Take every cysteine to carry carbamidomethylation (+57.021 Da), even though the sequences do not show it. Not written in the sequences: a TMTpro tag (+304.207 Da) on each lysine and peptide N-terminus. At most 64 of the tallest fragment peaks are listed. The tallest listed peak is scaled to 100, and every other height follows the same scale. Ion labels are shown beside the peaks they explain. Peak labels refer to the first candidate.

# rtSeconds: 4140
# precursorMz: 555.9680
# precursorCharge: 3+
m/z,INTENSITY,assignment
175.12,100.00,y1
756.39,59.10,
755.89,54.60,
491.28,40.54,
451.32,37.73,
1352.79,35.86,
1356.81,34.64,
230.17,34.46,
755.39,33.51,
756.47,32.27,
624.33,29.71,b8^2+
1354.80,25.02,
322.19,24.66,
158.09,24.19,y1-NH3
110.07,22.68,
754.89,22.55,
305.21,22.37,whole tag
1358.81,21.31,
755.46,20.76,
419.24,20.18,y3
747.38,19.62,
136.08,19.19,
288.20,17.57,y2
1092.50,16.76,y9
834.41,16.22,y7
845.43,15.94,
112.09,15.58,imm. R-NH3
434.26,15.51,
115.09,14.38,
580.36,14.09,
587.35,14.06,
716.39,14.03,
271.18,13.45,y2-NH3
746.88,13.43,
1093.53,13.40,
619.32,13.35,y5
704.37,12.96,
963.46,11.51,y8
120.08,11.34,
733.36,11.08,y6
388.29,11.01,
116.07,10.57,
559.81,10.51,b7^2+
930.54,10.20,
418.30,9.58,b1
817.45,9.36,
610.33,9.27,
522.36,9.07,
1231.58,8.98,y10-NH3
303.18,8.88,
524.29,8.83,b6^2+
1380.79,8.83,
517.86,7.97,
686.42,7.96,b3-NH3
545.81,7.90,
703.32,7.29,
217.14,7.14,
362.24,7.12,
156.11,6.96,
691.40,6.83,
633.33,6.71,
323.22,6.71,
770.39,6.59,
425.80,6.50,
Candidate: LREETNAEMLR
Probability: 99%
Mass error: -1.1 ppm; Intensity explained: 30%; Cleavages seen: 10 of 10; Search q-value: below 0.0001; Source protein: GRAM domain-containing protein 4 (GRAMD4, Q6IC98); Position in protein: 101-111; Neutral mass: 1664.882 Da; Order taken from the database: none
Probable co-eluting peptide: KLIAAQTGTR, charge 3, m/z 556.35; its peaks: 633.33 y6, 704.37 y7, 817.45 y8, 930.54 y9

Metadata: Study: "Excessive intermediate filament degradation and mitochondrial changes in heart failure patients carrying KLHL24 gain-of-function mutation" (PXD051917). The material is from Homo sapiens. Peptides were generated by digestion with trypsin. Tandem mass spectra were obtained on Orbitrap Exploris 480 by means of HCD fragmentation.